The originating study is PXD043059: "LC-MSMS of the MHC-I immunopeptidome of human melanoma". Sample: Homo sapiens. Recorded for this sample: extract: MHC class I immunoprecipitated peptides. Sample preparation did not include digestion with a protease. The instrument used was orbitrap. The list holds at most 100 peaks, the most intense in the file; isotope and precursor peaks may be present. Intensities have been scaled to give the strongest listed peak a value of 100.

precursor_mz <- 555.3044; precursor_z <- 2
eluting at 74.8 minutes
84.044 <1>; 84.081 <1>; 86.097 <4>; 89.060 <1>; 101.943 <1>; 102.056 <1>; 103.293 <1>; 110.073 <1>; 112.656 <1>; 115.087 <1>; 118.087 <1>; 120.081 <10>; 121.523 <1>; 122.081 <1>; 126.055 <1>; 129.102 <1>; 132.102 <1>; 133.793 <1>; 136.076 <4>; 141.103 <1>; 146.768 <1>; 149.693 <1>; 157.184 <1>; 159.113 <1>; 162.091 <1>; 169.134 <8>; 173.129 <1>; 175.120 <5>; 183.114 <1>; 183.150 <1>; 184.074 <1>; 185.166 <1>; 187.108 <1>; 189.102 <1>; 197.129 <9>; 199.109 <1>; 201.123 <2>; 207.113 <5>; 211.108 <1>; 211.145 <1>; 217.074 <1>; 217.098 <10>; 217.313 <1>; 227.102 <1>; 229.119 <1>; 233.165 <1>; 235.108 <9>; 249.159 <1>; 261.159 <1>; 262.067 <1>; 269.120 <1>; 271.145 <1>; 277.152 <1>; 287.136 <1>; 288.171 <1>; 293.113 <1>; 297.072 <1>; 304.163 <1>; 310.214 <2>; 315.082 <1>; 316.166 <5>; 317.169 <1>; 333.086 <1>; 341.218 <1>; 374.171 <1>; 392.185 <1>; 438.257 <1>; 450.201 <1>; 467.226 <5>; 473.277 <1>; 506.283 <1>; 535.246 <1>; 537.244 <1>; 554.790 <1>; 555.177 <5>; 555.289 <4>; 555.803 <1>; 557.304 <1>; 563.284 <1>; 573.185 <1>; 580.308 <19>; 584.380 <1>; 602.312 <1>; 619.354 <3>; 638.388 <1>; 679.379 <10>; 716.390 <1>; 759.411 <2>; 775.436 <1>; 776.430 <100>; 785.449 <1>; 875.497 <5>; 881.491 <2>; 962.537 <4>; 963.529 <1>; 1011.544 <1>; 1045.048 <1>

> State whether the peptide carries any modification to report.
No.

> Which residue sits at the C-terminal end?
Residue: arginine (R).

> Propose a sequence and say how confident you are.
* FSVPVIYER	0.99

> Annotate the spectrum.
y1 (175.120), y2 (304.163), y3 (467.226), y4 (580.308), y5 (679.379), y6 (776.430), y7 (875.497), y7(2+) (438.257), y8 (962.537), b2 (235.108), y2-NH3 (287.136), y3-NH3 (450.201), y4-NH3 (563.284), y6-NH3 (759.411), b2-H2O (217.098), b3-H2O (316.166), a2 (207.113), internal SV-CO (159.113), internal VP-CO (169.134), internal SV (187.108), internal VP (197.129), internal YE (293.113), internal PVI (310.214), internal PVIY (473.277), immonium E-H2O (84.044), immonium L/I (86.097), immonium E (102.056), immonium F (120.081), immonium Y (136.076), b3-H2O isotope (317.169)

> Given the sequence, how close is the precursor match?
Calculated m/z 555.3031 implies an error of +2.3 ppm.

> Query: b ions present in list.
b2.

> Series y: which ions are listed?
y1, y2, y3, y4, y5, y6, y7 and y8.